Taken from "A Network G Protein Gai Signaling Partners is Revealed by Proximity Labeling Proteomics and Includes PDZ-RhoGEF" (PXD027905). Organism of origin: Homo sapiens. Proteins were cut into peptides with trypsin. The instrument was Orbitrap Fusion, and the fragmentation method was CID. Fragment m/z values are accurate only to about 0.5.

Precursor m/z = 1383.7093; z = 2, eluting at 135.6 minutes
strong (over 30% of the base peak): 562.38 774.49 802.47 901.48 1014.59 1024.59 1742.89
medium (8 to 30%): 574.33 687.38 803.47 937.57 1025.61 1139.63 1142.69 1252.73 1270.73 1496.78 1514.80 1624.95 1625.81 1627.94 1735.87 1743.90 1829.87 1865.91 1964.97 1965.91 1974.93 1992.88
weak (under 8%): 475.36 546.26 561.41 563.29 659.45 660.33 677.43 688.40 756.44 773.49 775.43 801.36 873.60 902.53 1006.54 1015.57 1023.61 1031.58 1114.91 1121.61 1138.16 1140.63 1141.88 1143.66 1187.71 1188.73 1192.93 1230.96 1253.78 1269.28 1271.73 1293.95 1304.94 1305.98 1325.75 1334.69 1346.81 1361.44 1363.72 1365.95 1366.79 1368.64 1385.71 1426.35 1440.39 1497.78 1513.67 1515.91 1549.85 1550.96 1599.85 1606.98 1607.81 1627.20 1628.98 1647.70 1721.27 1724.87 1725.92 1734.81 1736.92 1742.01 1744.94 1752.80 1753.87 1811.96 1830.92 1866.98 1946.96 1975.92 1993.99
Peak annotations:
475.36 y2 +VK[TMT6plex]
562.38 y3 +S
677.43 y4 +D
774.49 y5 +P
937.57 y6 +Y
1024.59 y7 +S
1139.63 y8 +D
1496.78 y11 +DEL
1624.95 y12 +Q
1752.80 y13 +Q
1865.91 y14 +L
1964.97 y15 +V
574.33 b3 +[TMT6plex]-ESQ
687.38 b4 +I
802.47 b5 +D
901.48 b6 +V
1014.59 b7 +L
1142.69 b8 +Q
1270.73 b9 +Q
1385.71 b10 +D
1514.80 b11 +E
1627.94 b12 +L
1742.89 b13 +D
1829.87 b14 +S
1992.88 b15 +Y
756.44 y5-H2O
1006.54 y7-H2O
1121.61 y8-H2O
1363.72 y10-H2O
1607.81 y12-NH3
1734.81 y13-H2O
1735.87 y13-NH3
1946.96 y15-H2O
1368.64 b10-NH3
1724.87 b13-H2O
1725.92 b13-NH3
1811.96 b14-H2O
1974.93 b15-H2O
546.26 a3
873.60 a6
1599.85 a12
1252.73 y9 or b9-H2O
563.29 y3 iso1
688.40 b4 iso1
775.43 y5 iso1
803.47 b5 iso1
902.53 b6 iso1
1015.57 b7 iso1
1025.61 y7 iso1
1140.63 y8 iso1
1143.66 b8 iso1
1271.73 b9 iso1
1515.91 b11 iso1
1625.81 y12 iso1
1628.98 b12 iso1
1736.92 y13-NH3 iso1
1743.90 b13 iso1
1753.87 y13 iso1
1830.92 b14 iso1
1866.98 y14 iso1
1965.91 y15 iso1
1993.99 b15 iso1
Putative IDs: {"[TMT6plex]-ESQIDVLQQDELDSYPDSVK[TMT6plex]": "almost certain, 99%"}
PTMs: a TMT 6/10/11-plex tag on the N-terminus and a TMT 6/10/11-plex tag on K20
Monoisotopic mass: 2765.4013 Da
Precursor mass error: +1.0 ppm
Matched intensity: 87%
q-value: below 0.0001
Taxon: Homo sapiens
Order taken from the database: E1-Q3, V19-K20